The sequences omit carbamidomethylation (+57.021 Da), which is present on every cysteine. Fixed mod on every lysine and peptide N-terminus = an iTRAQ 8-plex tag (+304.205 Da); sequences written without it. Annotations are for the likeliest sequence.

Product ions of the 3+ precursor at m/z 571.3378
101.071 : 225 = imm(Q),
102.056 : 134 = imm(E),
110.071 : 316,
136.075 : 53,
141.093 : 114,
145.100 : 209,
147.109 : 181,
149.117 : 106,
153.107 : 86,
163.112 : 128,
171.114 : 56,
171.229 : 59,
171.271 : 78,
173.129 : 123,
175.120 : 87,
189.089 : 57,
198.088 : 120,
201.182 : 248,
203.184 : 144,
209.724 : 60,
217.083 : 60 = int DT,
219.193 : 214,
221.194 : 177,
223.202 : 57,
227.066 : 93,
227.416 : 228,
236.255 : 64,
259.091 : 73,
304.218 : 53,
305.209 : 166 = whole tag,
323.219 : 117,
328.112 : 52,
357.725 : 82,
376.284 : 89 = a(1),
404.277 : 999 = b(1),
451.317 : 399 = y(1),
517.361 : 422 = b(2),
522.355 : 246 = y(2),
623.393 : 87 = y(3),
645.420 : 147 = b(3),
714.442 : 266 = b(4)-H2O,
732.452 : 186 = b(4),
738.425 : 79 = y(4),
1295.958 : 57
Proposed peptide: VIQSLEDTAK (99%)
Modifications: only the fixed ones; Elemental formula: C61[13C]14H130N18[15N]2O24; Bond coverage: 8 of 9; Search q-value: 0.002; Source protein: TBC1 domain family member 9B (TBC1D9B, A0A452DZ73); Taxon: Capra hircus; Stretches of unproven order: L5-E6

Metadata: organism=Capra hircus. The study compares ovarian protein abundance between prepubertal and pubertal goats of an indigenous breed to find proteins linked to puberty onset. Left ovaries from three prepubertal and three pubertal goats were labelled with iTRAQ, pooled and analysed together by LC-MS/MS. The sample: strain: Anhui white goat; material: ovary; itraq mix: prepubertal and pubertal ovaries. The peptides result from digestion with trypsin. Instrument: Q Exactive HF.